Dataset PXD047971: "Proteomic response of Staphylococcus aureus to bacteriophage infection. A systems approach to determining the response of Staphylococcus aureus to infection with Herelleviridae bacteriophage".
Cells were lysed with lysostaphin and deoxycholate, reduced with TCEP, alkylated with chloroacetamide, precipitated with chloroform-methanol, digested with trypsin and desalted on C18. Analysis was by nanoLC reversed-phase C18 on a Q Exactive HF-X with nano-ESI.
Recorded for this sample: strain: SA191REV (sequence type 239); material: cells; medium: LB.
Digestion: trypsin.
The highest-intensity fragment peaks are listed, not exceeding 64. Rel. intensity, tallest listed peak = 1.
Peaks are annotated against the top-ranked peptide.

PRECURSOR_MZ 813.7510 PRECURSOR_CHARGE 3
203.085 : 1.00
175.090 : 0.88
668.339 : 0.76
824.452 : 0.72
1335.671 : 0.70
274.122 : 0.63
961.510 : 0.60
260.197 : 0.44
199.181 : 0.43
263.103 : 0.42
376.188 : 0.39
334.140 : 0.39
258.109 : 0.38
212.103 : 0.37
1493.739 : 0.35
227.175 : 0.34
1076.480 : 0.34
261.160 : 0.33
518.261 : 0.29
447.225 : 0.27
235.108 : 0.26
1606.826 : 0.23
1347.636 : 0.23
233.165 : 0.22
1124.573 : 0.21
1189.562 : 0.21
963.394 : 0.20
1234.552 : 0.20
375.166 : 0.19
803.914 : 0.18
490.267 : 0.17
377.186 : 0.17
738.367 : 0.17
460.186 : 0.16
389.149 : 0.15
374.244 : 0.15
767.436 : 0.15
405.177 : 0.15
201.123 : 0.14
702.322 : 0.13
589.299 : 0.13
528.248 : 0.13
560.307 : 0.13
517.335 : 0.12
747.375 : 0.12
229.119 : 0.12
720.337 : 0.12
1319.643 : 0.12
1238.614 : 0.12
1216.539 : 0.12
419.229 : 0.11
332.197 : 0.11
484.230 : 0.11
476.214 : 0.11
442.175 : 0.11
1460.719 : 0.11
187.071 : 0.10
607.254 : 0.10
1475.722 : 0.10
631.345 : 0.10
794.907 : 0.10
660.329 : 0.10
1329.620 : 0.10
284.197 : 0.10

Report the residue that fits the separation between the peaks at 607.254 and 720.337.
The peaks are 113.083 apart, matching leucine or isoleucine (L/I) with residue mass 113.084.

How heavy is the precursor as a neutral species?
2438.231 Da; that is (m/z − 1.00728) times 3.

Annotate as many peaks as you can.
mz,ion
260.197,y2 +LK
517.335,y5 +SGI
767.436,y7 +SY
824.452,y8 +G
961.510,y9 +H
1124.573,y10 +Y
1238.614,y11 +N
1335.671,y12 +P
668.339,y12²⁺
1493.739,y14 +GT
747.375,y14²⁺
1606.826,y15 +L
803.914,y15²⁺
203.085,b2 +AM
274.122,b3 +A
460.186,b5 +AD
607.254,b6 +F
720.337,b7 +L
1475.722,y14-H2O
738.367,y14-H2O²⁺
794.907,y15-H2O²⁺
442.175,b5-H2O
702.322,b7-H2O
1460.719,b14-H2O
175.090,a2
187.071,int(AD)
199.181,int(LI-CO)
212.103,int(PN)
227.175,int(LI)
233.165,int(FL-CO)
235.108,int(DF-CO)
258.109,int(AAD)
261.160,int(FL)
263.103,int(DF)
284.197,int(ILG)
334.140,int(ADF)
374.244,int(FLI)
375.166,int(PNY)
376.188,int(DFL)
389.149,int(MAAD)
405.177,int(AADF)
447.225,int(ADFL)
476.214,int(TPNY)

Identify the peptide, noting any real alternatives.
AMAADFLILGTPNYHGSYSGILK - 0.99

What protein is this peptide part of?
FMN-dependent NADPH-azoreductase (azo1, Q50H63), residues 70 to 92; number of other genes with the same peptide: 5.

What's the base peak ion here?
The peak at m/z 203.085 comes from b2, that is, the first 2 residues (AM), charge 1+.

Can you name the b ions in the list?
b2, b3, b5, b6 and b7.

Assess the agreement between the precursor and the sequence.
Since the calculated m/z is 813.7507, the error works out to +0.3 ppm.